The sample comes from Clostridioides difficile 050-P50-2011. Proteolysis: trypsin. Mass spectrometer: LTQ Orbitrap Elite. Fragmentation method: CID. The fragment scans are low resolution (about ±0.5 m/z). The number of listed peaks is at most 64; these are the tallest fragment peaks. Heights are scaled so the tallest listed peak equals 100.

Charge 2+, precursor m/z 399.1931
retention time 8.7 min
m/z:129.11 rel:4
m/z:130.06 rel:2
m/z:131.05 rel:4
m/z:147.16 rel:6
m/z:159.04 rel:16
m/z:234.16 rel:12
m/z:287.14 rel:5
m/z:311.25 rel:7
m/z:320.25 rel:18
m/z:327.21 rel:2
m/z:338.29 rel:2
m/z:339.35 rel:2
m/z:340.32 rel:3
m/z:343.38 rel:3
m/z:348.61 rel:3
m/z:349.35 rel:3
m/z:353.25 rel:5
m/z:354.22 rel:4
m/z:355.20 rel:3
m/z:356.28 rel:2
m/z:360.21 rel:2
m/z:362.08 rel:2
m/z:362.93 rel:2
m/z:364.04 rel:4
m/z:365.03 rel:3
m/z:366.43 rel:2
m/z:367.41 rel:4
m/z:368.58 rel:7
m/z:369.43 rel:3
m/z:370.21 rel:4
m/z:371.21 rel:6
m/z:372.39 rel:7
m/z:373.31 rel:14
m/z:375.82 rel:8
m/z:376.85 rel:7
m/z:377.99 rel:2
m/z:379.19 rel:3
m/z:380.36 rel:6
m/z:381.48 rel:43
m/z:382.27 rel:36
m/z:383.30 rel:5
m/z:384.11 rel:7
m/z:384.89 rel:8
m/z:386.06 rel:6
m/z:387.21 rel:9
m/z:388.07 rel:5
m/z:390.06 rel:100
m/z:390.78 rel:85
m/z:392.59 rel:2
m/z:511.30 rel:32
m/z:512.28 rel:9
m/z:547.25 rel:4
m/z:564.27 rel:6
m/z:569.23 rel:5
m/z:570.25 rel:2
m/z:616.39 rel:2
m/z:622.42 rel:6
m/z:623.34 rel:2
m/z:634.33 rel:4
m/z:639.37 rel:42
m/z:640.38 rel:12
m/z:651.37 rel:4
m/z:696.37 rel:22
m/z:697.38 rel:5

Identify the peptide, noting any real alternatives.
TGQNYSK, fairly high, 95%

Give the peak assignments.
390.06	prec-H2O++
639.37	y5
511.30	y4
696.37	y6
320.25	y5++
159.04	b2
373.31	a4
234.16	y2
640.38	y5 isotope
512.28	y4 isotope
147.16	y1
564.27	b5
287.14	b3
697.38	y6 isotope
129.11	y1-H2O
131.05	a2
634.33	b6-NH3
651.37	b6
547.25	b5-NH3
379.19	y3-H2O